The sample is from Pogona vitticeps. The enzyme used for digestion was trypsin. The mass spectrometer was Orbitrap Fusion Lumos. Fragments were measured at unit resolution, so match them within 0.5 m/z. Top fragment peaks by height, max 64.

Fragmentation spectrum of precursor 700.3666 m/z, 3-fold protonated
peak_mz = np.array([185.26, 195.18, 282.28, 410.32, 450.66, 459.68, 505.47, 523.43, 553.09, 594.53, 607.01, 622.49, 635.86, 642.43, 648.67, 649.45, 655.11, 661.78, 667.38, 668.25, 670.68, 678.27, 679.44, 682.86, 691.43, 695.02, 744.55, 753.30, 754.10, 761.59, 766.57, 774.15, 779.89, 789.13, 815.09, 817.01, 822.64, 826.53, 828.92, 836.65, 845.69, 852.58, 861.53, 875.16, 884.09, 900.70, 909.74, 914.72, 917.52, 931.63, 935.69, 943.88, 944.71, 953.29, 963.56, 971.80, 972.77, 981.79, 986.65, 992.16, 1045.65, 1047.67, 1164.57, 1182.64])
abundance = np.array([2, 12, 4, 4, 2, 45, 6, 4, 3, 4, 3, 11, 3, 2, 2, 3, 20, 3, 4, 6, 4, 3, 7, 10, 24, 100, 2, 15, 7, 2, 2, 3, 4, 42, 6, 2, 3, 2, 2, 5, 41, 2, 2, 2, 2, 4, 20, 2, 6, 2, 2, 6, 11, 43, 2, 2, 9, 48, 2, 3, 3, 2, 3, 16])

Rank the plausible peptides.
HGSKLATASTIDHARHGSPR (prob. 0.99)

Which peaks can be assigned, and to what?
195.18 = b2, 282.28 = b3, 410.32 = b4, 459.68 = y8^2, 523.43 = b5, 594.53 = b6, 655.11 = y19^3, 691.43 = y6-H2O, 753.30 = y14^2, 766.57 = b8, 774.15 = b15^2, 789.13 = y15^2, 845.69 = y16^2, 909.74 = y17^2, 917.52 = y8, 953.29 = y18^2, 972.77 = y19-H2O^2, 981.79 = y19^2, 1182.64 = b12